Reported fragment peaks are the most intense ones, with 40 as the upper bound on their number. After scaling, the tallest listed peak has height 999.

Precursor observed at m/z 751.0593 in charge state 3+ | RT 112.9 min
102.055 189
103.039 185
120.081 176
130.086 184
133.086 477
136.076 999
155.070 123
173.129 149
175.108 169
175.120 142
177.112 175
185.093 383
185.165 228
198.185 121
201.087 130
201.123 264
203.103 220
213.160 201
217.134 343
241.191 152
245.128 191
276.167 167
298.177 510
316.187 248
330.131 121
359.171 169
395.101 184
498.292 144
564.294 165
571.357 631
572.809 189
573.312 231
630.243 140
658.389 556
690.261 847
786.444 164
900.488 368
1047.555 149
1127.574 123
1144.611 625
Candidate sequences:
  TTLVTVEAEYPFNQSPVVTR: almost certain, 99%
Mods: none
Calculated monoisotopic mass: 2250.1532 Da
Mass error: +1.3 ppm
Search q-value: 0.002
From protein: Secreted Ly-6/uPAR-related protein 1 (SLURP1, P55000)
Location: 52-71
Cleavage: one end was not made by the enzyme
Peak annotations:
102.055 189 imm E
103.039 185 unassigned
120.081 176 imm F
130.086 184 unassigned
133.086 477 unassigned
136.076 999 imm Y
155.070 123 unassigned
173.129 149 int(VT-CO)
175.108 169 a2
175.120 142 y1
177.112 175 unassigned
185.093 383 b2-H2O
185.165 228 int(LV-CO)
198.185 121 unassigned
201.087 130 int(EA)
201.123 264 int(VT)
203.103 220 b2
213.160 201 int(LV)
217.134 343 int(PF-CO)
241.191 152 unassigned
245.128 191 int(PF)
276.167 167 y2
298.177 510 b3-H2O
316.187 248 b3
330.131 121 int(EAE)
359.171 169 int(PFN)
395.101 184 unassigned
498.292 144 b5-H2O
564.294 165 y10-NH3++
571.357 631 y5
572.809 189 y10++
573.312 231 y10++ isotope
630.243 140 unassigned
658.389 556 y6
690.261 847 unassigned
786.444 164 y7
900.488 368 y8
1047.555 149 y9
1127.574 123 unassigned
1144.611 625 y10

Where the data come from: The analysed material came from Homo sapiens. Conditions of this sample: material: skin stratum corneum (tape strip); clinical group: normal skin. The protein sample was treated with trypsin for digestion. Acquisition: HCD on Q Exactive.